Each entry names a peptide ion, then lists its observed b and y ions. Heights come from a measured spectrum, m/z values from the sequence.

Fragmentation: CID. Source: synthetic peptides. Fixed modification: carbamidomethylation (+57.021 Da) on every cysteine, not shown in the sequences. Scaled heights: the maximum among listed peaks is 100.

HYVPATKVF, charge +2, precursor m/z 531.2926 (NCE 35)
166.086(3) = y1+
249.129(1) = b4++
265.155(9) = y2+
283.171(1) = y5++
301.130(37) = b2+
331.697(1) = y6++
335.171(1) = b6++
381.231(1) = y7++
393.250(3) = y3+
399.219(4) = b7++
400.198(27) = b3+
448.753(100) = b8++
462.763(1) = y8++
494.297(2) = y4+
497.251(8) = b4+
565.334(1) = y5+
568.288(7) = b5+
662.387(39) = y6+
669.336(19) = b6+
761.456(30) = y7+
797.430(27) = b7+
896.499(1) = b8+
924.519(7) = y8+

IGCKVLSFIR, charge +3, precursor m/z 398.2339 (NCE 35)
144.605(1) = y2++
171.113(7) = b2+
175.119(2) = y1+
218.139(3) = y3++
230.123(1) = b4++
261.655(8) = y4++
279.657(5) = b5++
288.203(12) = y2+
318.197(6) = y5++
331.143(3) = b3+
336.199(17) = b6++
367.732(1) = y6++
379.715(18) = b7++
431.779(6) = y7++
435.271(17) = y3+
453.249(1) = b8++
459.238(3) = b4+
511.794(47) = y8++
522.303(54) = y4+
540.305(100) = y9++
558.307(15) = b5+
635.388(10) = y5+
671.391(5) = b6+
734.456(3) = y6+
758.423(2) = b7+
862.551(1) = y7+
905.491(1) = b8+

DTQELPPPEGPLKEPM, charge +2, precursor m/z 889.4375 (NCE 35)
247.111(1) = y2+
345.140(1) = b3+
376.154(2) = y3+
474.183(11) = b4+
499.255(1) = y9++
504.249(3) = y4+
547.781(1) = y10++
587.267(21) = b5+
596.308(4) = y11++
617.333(1) = y5+
652.850(1) = y12++
684.320(3) = b6+
701.864(1) = b13++
714.385(2) = y6+
717.371(1) = y13++
766.386(8) = b14++
771.407(5) = y7+
781.373(5) = b7+
781.400(5) = y14++
814.912(5) = b15++
831.924(2) = y15++
878.425(1) = b8+
900.450(1) = y8+
997.502(2) = y9+
1007.468(2) = b9+
1064.490(2) = b10+
1094.555(7) = y10+
1161.542(1) = b11+
1191.608(100) = y11+
1274.626(4) = b12+
1304.692(4) = y12+
1402.721(6) = b13+
1433.734(1) = y13+
1531.764(38) = b14+
1561.793(1) = y14+

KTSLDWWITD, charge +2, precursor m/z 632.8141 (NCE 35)
230.150(2) = b2+
235.092(36) = y2+
273.150(1) = b5++
317.182(1) = b3+
348.177(7) = y3+
366.190(1) = b6++
430.266(4) = b4+
459.229(1) = b7++
534.256(22) = y4+
545.293(10) = b5+
566.295(67) = b9++
720.335(7) = y5+
731.372(31) = b6+
835.362(8) = y6+
917.452(24) = b7+
948.446(1) = y7+
1030.536(100) = b8+
1035.478(1) = y8+
1131.583(4) = b9+
1136.526(1) = y9+

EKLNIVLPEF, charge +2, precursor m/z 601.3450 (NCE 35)
258.145(1) = b2+
295.129(2) = y2+
349.216(1) = b6++
371.229(2) = b3+
392.182(100) = y3+
405.758(1) = b7++
454.284(1) = b8++
485.272(2) = b4+
505.266(62) = y4+
518.805(9) = b9++
604.334(1) = y5+
697.424(31) = b6+
717.418(2) = y6+
810.508(65) = b7+
831.461(1) = y7+
907.561(2) = b8+
944.545(3) = y8+
1036.604(7) = b9+
1072.640(1) = y9+

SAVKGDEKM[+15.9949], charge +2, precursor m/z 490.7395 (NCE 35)
159.076(9) = b2+
166.053(39) = y1+
222.134(2) = b5++
258.145(12) = b3+
294.148(9) = y2+
298.123(2) = y5++
344.169(2) = b7++
362.171(30) = y6++
386.240(9) = b4+
408.217(17) = b8++
411.705(60) = y7++
423.191(62) = y3+
443.261(8) = b5+
447.223(10) = y8++
538.218(6) = y4+
558.288(100) = b6+
595.239(79) = y5+
687.331(26) = b7+
723.334(45) = y6+
815.426(78) = b8+
822.403(13) = y7+
893.440(1) = y8+

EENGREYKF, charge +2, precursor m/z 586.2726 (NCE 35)
166.086(2) = y1+
259.092(6) = b2+
294.181(39) = y2+
358.154(1) = b6++
373.135(1) = b3+
400.208(2) = y6++
430.157(1) = b4+
457.230(100) = y7++
457.245(100) = y3+
503.733(48) = b8++
521.751(31) = y8++
586.258(1) = b5+
586.287(1) = y4+
715.301(60) = b6+
742.388(3) = y5+
799.410(8) = y6+
878.364(62) = b7+
913.453(17) = y7+
1006.459(11) = b8+
1042.495(1) = y8+

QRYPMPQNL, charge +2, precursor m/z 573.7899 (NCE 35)
246.145(10) = y2+
273.145(2) = b4++
285.167(6) = b2+
374.203(2) = y3+
387.192(5) = b6++
448.230(13) = b3+
451.221(17) = b7++
471.256(87) = y4+
508.243(100) = b8++
509.761(8) = y8++
545.283(40) = b4+
602.297(1) = y5+
676.324(68) = b5+
699.349(13) = y6+
773.376(4) = b6+
862.413(8) = y7+
901.435(22) = b7+
1015.478(2) = b8+
1018.514(1) = y8+

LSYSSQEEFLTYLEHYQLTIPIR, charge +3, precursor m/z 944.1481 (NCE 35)
288.203(1) = y2+
300.197(1) = y5++
364.187(1) = b3+
385.256(10) = y3+
420.769(1) = y7++
451.219(4) = b4+
498.340(4) = y4+
502.300(2) = y8++
538.251(1) = b5+
570.830(6) = y9++
599.388(7) = y5+
635.351(3) = y10++
666.309(3) = b6+
691.893(11) = y11++
712.472(6) = y6+
773.425(18) = y12++
795.352(4) = b7+
823.949(31) = y13++
840.530(8) = y7+
880.491(23) = y14++
914.425(4) = b15++
924.395(4) = b8+
954.025(8) = y15++
995.957(1) = b16++
1003.594(6) = y8+
1018.546(42) = y16++
1059.986(2) = b17++
1071.463(2) = b9+
1083.068(62) = y17++
1116.528(3) = b18++
1140.652(6) = y9+
1147.097(41) = y18++
1184.547(3) = b10+
1190.613(78) = y19++
1223.594(3) = b20++
1234.129(100) = y20++
1269.695(4) = y10+
1285.595(1) = b11+
1315.661(48) = y21++
1328.663(3) = b22++
1359.177(14) = y22++
1382.779(3) = y11+
1448.658(1) = b12+
1545.842(1) = y12+
1561.742(1) = b13+
1646.890(1) = y13+
1690.785(1) = b14+
1759.974(1) = y14+
1827.844(1) = b15+
1990.907(1) = b16+

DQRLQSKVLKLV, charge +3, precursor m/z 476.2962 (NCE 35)
180.136(1) = y3++
200.601(1) = b3++
231.170(16) = y2+
244.093(2) = b2+
257.143(1) = b4++
286.213(2) = y5++
321.172(4) = b5++
350.260(4) = y6++
359.265(7) = y3+
364.688(1) = b6++
393.776(12) = y7++
400.194(8) = b3+
428.735(8) = b7++
457.805(4) = y8++
472.349(1) = y4+
513.278(6) = b4+
514.347(5) = y9++
534.812(20) = b9++
571.418(20) = y5+
592.398(7) = y10++
598.859(100) = b10++
641.337(25) = b5+
655.401(83) = b11++
656.427(12) = y11++
699.513(3) = y6+
728.369(11) = b6+
786.545(6) = y7+
856.464(4) = b7+
955.532(4) = b8+
1027.687(1) = y9+
1068.616(3) = b9+
1183.788(1) = y10+